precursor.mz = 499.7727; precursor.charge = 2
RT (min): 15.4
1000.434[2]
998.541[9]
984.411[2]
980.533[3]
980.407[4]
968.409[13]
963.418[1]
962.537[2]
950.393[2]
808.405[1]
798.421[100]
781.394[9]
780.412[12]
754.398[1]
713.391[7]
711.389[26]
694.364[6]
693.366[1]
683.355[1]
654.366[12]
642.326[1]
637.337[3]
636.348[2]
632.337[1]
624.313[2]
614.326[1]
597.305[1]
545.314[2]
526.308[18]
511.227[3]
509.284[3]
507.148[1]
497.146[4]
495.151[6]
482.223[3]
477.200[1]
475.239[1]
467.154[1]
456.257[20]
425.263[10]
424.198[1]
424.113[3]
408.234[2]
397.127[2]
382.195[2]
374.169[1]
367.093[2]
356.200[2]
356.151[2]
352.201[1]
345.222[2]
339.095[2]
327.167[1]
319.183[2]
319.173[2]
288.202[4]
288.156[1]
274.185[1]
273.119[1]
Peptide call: SLSGQTHLR
P(correct): 0.99
Modified residues: none | Formula: C41H71N15O14 | Theoretical neutral mass: 997.5305 Da | Error: +0.4 ppm | Explained intensity: 74% | Cleavages seen: 7 of 8 | Source protein: DNA recombination-mediator protein A, SMF family (dprA, A0A0H3C9B5) | Residues: 285-293 | Observed mass: 997.531 Da | Order not shown by the fragments: L8-R9
Ion assignments: 273.119 -> SGQ internal; 288.156 -> b_3; 288.202 -> y_2; 319.173 -> y_5-NH3++; 327.167 -> b_4-H2O; 356.200 -> y_6++; 374.169 -> SGQT internal; 408.234 -> y_3-NH3; 425.263 -> y_3; 456.257 -> y_8++; 509.284 -> y_4-NH3; 526.308 -> y_4; 636.348 -> y_5-H2O; 637.337 -> y_5-NH3; 654.366 -> y_5; 693.366 -> y_6-H2O; 694.364 -> y_6-NH3; 711.389 -> y_6; 780.412 -> y_7-H2O; 781.394 -> y_7-NH3; 798.421 -> y_7; 998.541 -> precursor

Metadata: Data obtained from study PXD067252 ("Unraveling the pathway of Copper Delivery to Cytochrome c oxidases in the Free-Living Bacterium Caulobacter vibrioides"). Organism(s): Caulobacter vibrioides NA1000. Sample details: strain: NA1000; material: whole cells. The sample was digested using trypsin. Note that the instrument was timsTOF Pro.